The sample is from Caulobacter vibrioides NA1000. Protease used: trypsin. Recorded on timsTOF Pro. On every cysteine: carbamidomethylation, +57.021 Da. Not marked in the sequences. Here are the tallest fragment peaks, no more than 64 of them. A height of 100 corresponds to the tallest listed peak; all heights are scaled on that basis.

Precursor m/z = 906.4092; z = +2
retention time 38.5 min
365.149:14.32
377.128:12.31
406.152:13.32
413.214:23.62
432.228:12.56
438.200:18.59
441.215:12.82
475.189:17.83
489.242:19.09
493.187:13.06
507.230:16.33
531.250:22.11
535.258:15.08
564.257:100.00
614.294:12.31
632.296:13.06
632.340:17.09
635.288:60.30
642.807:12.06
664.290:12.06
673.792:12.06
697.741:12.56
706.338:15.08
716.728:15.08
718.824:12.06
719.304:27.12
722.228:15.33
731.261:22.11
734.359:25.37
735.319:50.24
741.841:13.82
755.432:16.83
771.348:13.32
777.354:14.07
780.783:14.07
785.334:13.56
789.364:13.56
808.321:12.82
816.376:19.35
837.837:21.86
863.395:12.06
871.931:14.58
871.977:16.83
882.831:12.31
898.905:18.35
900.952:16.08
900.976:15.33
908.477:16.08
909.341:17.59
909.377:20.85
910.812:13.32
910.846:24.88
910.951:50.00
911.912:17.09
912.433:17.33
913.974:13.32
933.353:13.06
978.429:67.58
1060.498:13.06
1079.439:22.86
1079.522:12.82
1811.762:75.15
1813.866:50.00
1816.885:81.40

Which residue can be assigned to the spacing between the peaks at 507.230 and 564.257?
Difference 57.027, in line with glycine (G) (residue mass 57.021).

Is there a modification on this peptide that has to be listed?
Modified: yes (oxidation on M15).

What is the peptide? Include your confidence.
1. ELSFEEVDEVAGANM(ox)R (99%)

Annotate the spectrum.
564.257 is y5, 978.429 is y9, 635.288 is y6, 735.319 is b6, 734.359 is y7, 816.376 is b7-H2O, 507.230 is y4, 741.841 is y13++, 785.334 is y14++, 863.395 is y8

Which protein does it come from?
Killing protein CdzC (cdzC, A0A0H3IXM9), residues 10 to 25.